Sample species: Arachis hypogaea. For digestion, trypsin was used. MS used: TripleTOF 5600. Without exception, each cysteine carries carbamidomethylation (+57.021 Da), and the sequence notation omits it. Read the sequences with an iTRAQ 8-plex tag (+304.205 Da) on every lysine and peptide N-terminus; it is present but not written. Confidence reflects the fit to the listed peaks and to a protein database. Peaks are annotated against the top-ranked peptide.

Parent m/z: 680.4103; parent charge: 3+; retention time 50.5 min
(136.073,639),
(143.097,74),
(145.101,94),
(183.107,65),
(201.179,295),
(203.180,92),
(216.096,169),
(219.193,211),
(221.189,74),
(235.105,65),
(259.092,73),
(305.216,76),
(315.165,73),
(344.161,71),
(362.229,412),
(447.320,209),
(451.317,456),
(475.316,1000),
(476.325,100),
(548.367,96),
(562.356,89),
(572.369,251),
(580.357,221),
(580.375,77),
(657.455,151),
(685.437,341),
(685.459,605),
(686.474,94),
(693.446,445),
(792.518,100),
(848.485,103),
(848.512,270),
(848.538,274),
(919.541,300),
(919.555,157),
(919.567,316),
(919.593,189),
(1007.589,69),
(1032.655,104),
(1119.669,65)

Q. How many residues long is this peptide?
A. 13 residues.

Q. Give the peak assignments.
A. 136.073 -> imm Y | 216.096 -> int(SQ) | 235.105 -> int(YA) | 315.165 -> int(SQV) | 362.229 -> b1 | 447.320 -> a2 | 451.317 -> y1 | 475.316 -> b2 | 562.356 -> y2-H2O | 572.369 -> b3 | 580.357 -> y2 | 657.455 -> a4 | 685.459 -> b4 | 693.446 -> y3 | 792.518 -> y4 | 848.512 -> b5 | 919.555 -> b6 | 1007.589 -> y6 | 1032.655 -> b7 | 1119.669 -> b8

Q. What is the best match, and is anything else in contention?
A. GLPIYAISQVLEK
Assignment confidence: 99%

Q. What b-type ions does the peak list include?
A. b1, b2, b3, b4, b5, b6, b7 and b8.